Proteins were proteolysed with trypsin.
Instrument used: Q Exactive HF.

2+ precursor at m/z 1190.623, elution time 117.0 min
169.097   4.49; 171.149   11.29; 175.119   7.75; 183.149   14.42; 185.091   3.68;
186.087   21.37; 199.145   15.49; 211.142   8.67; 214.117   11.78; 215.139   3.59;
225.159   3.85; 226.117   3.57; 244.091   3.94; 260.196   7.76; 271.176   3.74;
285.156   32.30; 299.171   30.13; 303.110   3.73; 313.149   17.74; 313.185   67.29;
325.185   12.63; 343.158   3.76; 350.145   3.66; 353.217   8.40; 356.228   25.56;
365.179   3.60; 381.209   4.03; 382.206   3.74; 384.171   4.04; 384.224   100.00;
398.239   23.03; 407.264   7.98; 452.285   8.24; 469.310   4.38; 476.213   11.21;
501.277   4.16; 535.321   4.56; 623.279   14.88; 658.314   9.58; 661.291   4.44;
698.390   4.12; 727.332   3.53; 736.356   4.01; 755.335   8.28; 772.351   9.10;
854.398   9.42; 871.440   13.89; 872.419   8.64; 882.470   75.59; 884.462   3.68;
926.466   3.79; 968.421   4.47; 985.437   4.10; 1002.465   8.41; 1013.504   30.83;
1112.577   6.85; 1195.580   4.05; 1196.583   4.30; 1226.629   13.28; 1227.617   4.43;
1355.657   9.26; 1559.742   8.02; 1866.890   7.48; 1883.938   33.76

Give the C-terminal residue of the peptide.
The residue is lysine (K).

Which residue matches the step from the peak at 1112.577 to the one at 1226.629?
Gap of 114.052 observed, consistent with residue mass 114.043 for asparagine (N).

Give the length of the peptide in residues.
It contains 21 residues.

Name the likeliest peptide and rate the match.
VVNAIPLNGFENVMPSYQFIK
Match confidence: 99%

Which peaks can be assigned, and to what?
171.149 a(2), 183.149 int. IP-28, 185.091 int. PS, 186.087 int. NA, 199.145 b(2), 211.142 int. IP, 214.117 int. VN, 244.091 int. EN, 260.196 y(2), 285.156 int. VNA, 299.171 int. NAI, 313.185 b(3), 325.185 int. PLN, 343.158 int. ENV, 356.228 a(4), 382.206 int. PLNG, 384.224 b(4), 398.239 int. VNAI, 407.264 y(3), 476.213 int. PSYQ, 535.321 y(4), 623.279 int. PSYQF, 658.314 int. PLNGFE, 698.390 y(5), 882.470 y(7), 1013.504 y(8), 1112.577 y(9), 1226.629 y(10), 1355.657 y(11), 1559.742 y(13), 1866.890 y(16)-17, 1883.938 y(16)

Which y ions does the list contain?
y2, y3, y4, y5, y7, y8, y9, y10, y11, y13 and y16.

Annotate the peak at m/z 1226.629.
m/z 1226.629 is identified as y(10), representing the last 10 residues (NVMPSYQFIK), charge 1+.

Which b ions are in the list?
b2, b3 and b4.

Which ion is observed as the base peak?
The peak at m/z 384.224 belongs to b(4), i.e. the first 4 residues (VVNA), charge 1+.